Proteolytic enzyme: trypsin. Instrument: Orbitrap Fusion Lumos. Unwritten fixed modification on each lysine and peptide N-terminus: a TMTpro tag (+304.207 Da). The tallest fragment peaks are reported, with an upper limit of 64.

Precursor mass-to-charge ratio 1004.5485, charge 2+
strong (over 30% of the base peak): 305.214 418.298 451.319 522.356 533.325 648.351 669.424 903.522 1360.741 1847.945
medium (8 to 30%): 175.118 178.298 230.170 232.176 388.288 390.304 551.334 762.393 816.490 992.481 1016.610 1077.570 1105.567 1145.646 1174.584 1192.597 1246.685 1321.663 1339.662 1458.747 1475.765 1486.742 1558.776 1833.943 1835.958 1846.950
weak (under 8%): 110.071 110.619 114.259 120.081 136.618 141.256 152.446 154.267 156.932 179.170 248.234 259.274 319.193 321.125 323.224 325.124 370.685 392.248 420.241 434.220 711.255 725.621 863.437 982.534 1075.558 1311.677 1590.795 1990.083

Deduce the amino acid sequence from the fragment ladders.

Precursor neutral mass is 2007.082 Da (m/z 1004.5485, charge state 2+).

The y ions, taken from the C-terminus, build up from water plus a proton (19.018):
y1 451.319: +432.301 = K(+304.21)
y2 522.356: +71.037 = A
y3 669.424: +147.068 = F
y4 816.490: +147.066 = F
y5 903.522: +87.032 = S
y6 1016.610: +113.088 = L/I
y7 1145.646: +129.036 = E
y9 1360.741: +215.095 = a gap consistent with N + T, or Q + S
y10 1475.765: +115.024 = a gap consistent with D
y11 1590.795: +115.030 = D
From the end of the y ladder to the whole peptide (MH+): 417.29 = L/I with the terminal +304.21

b ions, from the N-terminus, starting at a proton (1.007):
b1 418.298: +417.291 = L/I with the terminal +304.21
b2 533.325: +115.027 = D
b3 648.351: +115.026 = a gap consistent with D
b4 762.393: +114.042 = N
b5 863.437: +101.044 = T
b6 992.481: +129.044 = E
b7 1105.567: +113.086 = L/I
b8 1192.597: +87.030 = S
b9 1339.662: +147.065 = F
b10 1486.742: +147.080 = F
From the last b ion to the whole peptide (MH+, less water): 503.34 = a gap consistent with A + K(+304.21)

Partial sequence: LD<115.026>NTELSFFAK. L = Leu or Ile.

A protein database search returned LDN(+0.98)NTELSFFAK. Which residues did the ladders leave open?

N(+0.98) weighs 115.027, for the gap of 115.026.
Peptide mass: 2007.081 Da (calculated).

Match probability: 0.98
Fragment annotation: imm(F) = 120.08, cleaved tag = 305.21, a1 = 390.30, b1 = 418.30, y1 = 451.32, y2 = 522.36, b2 = 533.33, b3 = 648.35, y3 = 669.42, b4 = 762.39, y4 = 816.49, b5 = 863.44, y5 = 903.52, b6 = 992.48, y6 = 1016.61, a7 = 1077.57, b7 = 1105.57, y7 = 1145.65, b8-H2O = 1174.58, b8 = 1192.60, a9 = 1311.68, b9-H2O = 1321.66, b9 = 1339.66, y9 = 1360.74, y10-NH3 = 1458.75, y10 = 1475.77, b10 = 1486.74, y11 = 1590.80